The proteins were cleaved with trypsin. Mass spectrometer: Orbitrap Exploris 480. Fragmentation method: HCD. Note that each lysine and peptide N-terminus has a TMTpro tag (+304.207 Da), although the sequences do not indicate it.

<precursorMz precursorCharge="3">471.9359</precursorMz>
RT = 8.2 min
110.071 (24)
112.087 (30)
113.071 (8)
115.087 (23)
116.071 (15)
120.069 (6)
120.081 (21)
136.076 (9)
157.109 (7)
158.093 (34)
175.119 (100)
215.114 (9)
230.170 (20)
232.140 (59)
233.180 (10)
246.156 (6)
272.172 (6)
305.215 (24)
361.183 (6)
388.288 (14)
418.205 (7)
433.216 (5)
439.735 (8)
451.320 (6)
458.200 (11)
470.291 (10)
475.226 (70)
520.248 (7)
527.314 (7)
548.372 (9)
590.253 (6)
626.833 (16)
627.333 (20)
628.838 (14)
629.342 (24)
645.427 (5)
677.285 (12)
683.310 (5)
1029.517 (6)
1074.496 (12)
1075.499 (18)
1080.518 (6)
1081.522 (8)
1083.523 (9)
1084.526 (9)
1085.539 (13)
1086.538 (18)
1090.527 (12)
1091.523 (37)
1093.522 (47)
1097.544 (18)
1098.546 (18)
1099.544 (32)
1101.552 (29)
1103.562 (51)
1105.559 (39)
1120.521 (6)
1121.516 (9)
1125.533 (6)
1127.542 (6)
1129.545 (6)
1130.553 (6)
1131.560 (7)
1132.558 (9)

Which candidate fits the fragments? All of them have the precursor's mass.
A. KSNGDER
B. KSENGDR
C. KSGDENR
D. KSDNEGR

It's D: KSDNEGR. For the b and y ions, the match counts are 3 for A, 3 for B, 4 for C and 8 for D.

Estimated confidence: 99%
Peak labels:
y1: 175.12
y4: 475.23
y2: 232.14
y1-NH3: 158.09
imm(R-NH3): 112.09
tag ion: 305.22
y6: 677.29
y4-NH3: 458.20
b3^2: 470.29
y2-NH3: 215.11
y1-H2O: 157.11
b4^2: 527.31
y5: 590.25
y3: 361.18